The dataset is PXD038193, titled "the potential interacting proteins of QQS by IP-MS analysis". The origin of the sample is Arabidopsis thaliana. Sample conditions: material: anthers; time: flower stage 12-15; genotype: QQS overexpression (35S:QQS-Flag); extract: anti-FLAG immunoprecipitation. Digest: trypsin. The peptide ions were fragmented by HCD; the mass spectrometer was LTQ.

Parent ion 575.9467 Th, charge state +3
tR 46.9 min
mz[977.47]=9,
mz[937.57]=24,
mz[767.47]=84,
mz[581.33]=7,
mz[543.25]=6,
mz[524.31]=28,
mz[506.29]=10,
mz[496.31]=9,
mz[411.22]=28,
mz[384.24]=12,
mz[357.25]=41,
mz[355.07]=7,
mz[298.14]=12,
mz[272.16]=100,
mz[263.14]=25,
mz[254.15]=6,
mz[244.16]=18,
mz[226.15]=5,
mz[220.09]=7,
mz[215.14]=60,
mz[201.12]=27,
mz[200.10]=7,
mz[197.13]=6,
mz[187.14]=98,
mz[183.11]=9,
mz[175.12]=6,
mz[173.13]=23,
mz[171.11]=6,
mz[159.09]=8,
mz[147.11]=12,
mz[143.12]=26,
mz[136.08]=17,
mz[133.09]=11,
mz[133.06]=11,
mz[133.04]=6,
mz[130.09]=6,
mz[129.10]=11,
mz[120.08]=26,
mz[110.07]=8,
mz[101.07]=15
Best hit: LSAQWYSSFLHDGSK [0.90]
Elemental formula: C79H112N20O24
Monoisotopic mass: 1724.8158 Da
Explained intensity: 36%
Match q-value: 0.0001
Measured neutral mass: 1724.818 Da
Order not fixed by the main ion series: L1-S2, Q4-Y6, S7-L10, H11-S14
Assigned peaks:
ion	m/z
immonium Q	101.07
immonium H	110.07
immonium F	120.08
y1-H2O	129.10
y1-NH3	130.09
immonium Y	136.08
y1	147.11
immonium W	159.09
a2	173.13
b2-H2O	183.11
b2	201.12
a3	244.16
b3-H2O	254.15
b3	272.16
y5	543.25
y9	977.47